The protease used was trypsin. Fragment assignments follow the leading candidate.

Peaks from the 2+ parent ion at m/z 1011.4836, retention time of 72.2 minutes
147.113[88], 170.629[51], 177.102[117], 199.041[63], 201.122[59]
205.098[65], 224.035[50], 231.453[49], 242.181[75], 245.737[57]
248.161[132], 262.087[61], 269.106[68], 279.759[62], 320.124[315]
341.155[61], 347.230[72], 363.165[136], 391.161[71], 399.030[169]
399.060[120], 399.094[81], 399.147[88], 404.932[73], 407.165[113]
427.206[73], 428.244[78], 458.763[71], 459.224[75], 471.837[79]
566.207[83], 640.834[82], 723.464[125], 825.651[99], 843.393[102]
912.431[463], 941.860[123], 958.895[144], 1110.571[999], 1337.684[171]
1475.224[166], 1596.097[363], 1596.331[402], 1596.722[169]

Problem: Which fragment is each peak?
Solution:
147.113 → y1
177.102 → a2
201.122 → int(VT)
205.098 → b2
248.161 → y2
262.087 → int(M(ox)N)
320.124 → b3
347.230 → y3
363.165 → a4
391.161 → b4
912.431 → y8
1110.571 → y10
1337.684 → y12

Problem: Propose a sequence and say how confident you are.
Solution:
  GFDAFM(ox)NIVVSDAYEVTK, probability 0.99

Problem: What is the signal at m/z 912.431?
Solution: The peak at m/z 912.431 is the ion y8, which here means the last 8 residues (SDAYEVTK), charge 1+.